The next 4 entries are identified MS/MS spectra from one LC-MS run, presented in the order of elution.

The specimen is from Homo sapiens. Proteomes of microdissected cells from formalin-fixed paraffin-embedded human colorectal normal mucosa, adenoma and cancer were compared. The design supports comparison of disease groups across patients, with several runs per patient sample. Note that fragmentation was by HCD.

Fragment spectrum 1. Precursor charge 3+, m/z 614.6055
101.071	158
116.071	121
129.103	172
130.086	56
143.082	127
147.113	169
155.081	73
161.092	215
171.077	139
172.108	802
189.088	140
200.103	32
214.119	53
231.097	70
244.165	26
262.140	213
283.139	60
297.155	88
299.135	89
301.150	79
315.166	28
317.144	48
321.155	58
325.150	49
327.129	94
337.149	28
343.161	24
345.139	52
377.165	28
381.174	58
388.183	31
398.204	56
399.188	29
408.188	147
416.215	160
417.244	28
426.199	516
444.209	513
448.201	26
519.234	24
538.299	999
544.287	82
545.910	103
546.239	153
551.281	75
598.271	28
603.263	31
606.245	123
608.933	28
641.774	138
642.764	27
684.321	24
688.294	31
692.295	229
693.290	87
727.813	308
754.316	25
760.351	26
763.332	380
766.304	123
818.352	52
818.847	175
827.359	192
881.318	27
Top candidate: STQAATASSRN(deam)SC(cam)AADDK, probability 0.99
PTMs: deamidation on N11 and carbamidomethylation on C13; Precursor error: +4.8 ppm; Taxon: Homo sapiens
Matched peaks: 101.071 (Imm-Q), 129.103 (y1-H2O), 130.086 (y1-NH3), 147.113 (y1), 161.092 (a2), 171.077 (b2-H2O), 189.088 (b2), 262.140 (y2), 283.139 (int. TQA-H2O), 299.135 (b3-H2O), 301.150 (int. TQA), 315.166 (int. AATA), 317.144 (b3), 377.165 (y3), 388.183 (b4), 448.201 (y4), 519.234 (y5), 606.245 (y11^2+), 608.933 (parent-NH3^3+), 641.774 (y12^2+), 692.295 (y13^2+), 727.813 (y14^2+), 754.316 (y15-H2O^2+), 763.332 (y15^2+), 766.304 (y7), 818.352 (y16-H2O^2+), 818.847 (y16-NH3^2+), 827.359 (y16^2+), 881.318 (y8)

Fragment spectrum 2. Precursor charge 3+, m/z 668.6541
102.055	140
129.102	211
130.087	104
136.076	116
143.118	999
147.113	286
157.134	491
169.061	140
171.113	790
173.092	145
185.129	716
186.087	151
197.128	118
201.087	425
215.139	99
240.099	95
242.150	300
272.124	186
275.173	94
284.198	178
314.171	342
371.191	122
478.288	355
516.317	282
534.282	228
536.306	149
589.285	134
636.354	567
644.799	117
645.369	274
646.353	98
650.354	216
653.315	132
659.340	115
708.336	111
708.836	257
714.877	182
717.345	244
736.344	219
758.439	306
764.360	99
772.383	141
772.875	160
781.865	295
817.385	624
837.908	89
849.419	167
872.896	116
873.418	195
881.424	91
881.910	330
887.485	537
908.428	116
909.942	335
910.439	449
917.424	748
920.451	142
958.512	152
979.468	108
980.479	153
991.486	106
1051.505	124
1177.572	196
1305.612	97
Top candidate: AVAEAEQQGEAALSDARC(cam)K, probability 0.99
PTMs: carbamidomethylation on C18; Precursor error: +1.3 ppm; Taxon: Homo sapiens
Matched peaks: 102.055 (Imm-E), 129.102 (y1-H2O), 130.087 (y1-NH3), 143.118 (a2), 147.113 (y1), 157.134 (int. AL-CO), 171.113 (b2), 173.092 (int. AE-CO), 185.129 (int. AL), 186.087 (int. QG), 201.087 (int. AE), 242.150 (b3), 272.124 (int. AEA), 371.191 (b4), 534.282 (y4), 589.285 (y11^2+), 644.799 (y12-NH3^2+), 653.315 (y12^2+), 708.336 (y13-H2O^2+), 708.836 (y13-NH3^2+), 717.345 (y13^2+), 736.344 (y6), 781.865 (y14^2+), 817.385 (y15^2+), 849.419 (y7), 872.896 (y16-H2O^2+), 881.910 (y16^2+), 908.428 (y17-H2O^2+), 917.424 (y17^2+), 1177.572 (y11), 1305.612 (y12)

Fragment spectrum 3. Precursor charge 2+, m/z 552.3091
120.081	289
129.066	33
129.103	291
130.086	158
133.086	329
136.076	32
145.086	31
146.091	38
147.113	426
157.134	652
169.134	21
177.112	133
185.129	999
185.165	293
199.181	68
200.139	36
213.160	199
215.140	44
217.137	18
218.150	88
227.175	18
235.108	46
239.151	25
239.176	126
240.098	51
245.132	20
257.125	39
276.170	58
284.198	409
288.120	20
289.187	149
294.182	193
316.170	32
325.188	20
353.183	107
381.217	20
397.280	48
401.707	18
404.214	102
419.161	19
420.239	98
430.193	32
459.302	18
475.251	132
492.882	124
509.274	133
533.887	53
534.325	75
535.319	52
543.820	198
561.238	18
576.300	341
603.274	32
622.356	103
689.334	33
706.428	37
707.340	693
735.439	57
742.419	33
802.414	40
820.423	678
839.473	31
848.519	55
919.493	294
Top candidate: ALVLMTADAAK, probability 0.99
PTMs: none; Precursor error: -1.8 ppm; Taxon: Homo sapiens
Matched peaks: 129.103 (y1-H2O), 130.086 (y1-NH3), 147.113 (y1), 157.134 (a2), 185.129 (b2), 185.165 (int. LV-CO), 200.139 (y2-H2O), 213.160 (int. LV), 217.137 (int. LM-CO), 218.150 (y2), 245.132 (int. LM), 284.198 (b3), 288.120 (int. TAD), 289.187 (y3), 397.280 (b4), 401.707 (y8-H2O^2+), 404.214 (y4), 419.161 (int. MTAD), 475.251 (y5), 576.300 (y6), 689.334 (y7-H2O), 707.340 (y7), 802.414 (y8-H2O), 820.423 (y8), 919.493 (y9)

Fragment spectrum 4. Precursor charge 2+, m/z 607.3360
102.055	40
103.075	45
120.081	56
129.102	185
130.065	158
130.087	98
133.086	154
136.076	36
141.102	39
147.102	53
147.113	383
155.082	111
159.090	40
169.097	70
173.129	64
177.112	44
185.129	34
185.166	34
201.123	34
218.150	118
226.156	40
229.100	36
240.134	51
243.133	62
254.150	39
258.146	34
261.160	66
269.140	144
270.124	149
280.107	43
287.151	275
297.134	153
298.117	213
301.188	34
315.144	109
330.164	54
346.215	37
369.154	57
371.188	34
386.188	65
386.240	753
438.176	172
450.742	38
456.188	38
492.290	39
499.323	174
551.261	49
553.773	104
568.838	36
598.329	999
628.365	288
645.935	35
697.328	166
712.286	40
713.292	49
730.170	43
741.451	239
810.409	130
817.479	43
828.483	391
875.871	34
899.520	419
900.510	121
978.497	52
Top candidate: QWASLELPAAK, probability 0.99
PTMs: none; Precursor error: +5.9 ppm; Taxon: Homo sapiens
Matched peaks: 102.055 (Imm-E), 129.102 (y1-H2O), 130.087 (y1-NH3), 141.102 (int. PA-CO), 147.113 (y1), 159.090 (Imm-W), 169.097 (int. PA), 201.123 (y2-NH3), 218.150 (y2), 240.134 (int. PAA), 243.133 (int. LE), 287.151 (a2), 297.134 (b2-H2O), 298.117 (b2-NH3), 315.144 (b2), 330.164 (int. SLE), 369.154 (b3-NH3), 386.240 (y4), 456.188 (b4-NH3), 499.323 (y5), 598.329 (parent-H2O^2+), 628.365 (y6), 697.328 (b6-H2O), 741.451 (y7), 810.409 (b7-H2O), 828.483 (y8), 899.520 (y9), 978.497 (b9-H2O)